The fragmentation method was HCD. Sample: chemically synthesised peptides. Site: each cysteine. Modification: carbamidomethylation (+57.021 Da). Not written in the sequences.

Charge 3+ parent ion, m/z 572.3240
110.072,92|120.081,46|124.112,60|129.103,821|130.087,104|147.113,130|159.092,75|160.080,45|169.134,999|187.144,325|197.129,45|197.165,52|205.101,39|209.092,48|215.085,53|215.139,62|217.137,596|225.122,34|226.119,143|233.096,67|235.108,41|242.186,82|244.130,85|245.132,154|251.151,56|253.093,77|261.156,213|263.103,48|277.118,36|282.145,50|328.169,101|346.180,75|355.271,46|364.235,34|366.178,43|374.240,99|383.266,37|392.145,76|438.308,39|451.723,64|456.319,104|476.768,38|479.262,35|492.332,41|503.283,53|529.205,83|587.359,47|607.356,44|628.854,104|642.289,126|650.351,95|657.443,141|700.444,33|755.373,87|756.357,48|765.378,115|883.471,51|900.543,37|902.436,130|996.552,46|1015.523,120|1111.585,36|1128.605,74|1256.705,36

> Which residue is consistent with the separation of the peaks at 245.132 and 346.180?
Gap: 101.048 | Match: threonine (T) | Residue mass: 101.048

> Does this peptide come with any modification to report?
None.

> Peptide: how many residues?
It contains 14 residues.

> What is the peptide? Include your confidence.
LMTIKILHDFELNK
Confidence: very high
Alternatives: nothing close

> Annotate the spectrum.
110.072: immonium H, 120.081: immonium F, 129.103: y1-H2O, 130.087: y1-NH3, 147.113: y1, 217.137: a2, 244.130: y2-NH3, 245.132: b2, 261.156: y2, 328.169: b3-H2O, 346.180: b3, 355.271: int IKI, 364.235: int ILH, 366.178: int LHD, 374.240: y3, 392.145: int DFE, 451.723: y7²⁺, 456.319: int TIKI, 479.262: int ILHD, 492.332: int KILH, 503.283: y4, 529.205: int HDFE, 587.359: b5, 628.854: y10²⁺, 650.351: y5, 700.444: b6, 765.378: y6, 902.436: y7, 1015.523: y8, 1111.585: y9-NH3, 1128.605: y9, 1256.705: y10